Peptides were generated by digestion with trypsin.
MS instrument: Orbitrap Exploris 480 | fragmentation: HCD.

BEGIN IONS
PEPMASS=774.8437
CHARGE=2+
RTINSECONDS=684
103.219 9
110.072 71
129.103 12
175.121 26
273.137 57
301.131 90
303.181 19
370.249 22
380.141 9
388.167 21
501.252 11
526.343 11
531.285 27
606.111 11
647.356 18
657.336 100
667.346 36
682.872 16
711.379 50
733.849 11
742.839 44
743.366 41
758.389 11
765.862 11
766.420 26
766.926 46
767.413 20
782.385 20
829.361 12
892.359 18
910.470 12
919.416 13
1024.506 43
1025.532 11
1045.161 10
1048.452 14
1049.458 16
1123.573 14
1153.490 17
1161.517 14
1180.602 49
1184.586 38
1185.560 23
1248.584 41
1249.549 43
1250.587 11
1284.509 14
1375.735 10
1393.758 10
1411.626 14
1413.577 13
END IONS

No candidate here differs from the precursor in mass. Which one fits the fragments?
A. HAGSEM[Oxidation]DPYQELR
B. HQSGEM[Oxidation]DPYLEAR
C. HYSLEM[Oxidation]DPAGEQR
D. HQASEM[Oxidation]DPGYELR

Which one? C, HYSLEM[Oxidation]DPAGEQR. Matched b and y ions by option: 2 for A, 2 for B, 10 for C and 2 for D.

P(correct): 0.99
Labelled peaks: y1 at 175.121 | y2 at 303.181 | y6 at 657.336 | y8 at 919.416 | y9 at 1048.452 | y10 at 1161.517 | y11 at 1248.584 | y12 at 1411.626 | b2 at 301.131 | b3 at 388.167 | b4 at 501.252 | b7 at 892.359 | a2 at 273.137 | imm. H at 110.072 | y9 M+1 at 1049.458
Another precursor seems to contribute: KGALGVNKDESLYR, 2+, precursor 775.42. Ions: b4 at 370.249 | b6 at 526.343 | y5 at 667.346 | y7 at 910.470 | y10 at 1180.602 | b13 at 1375.735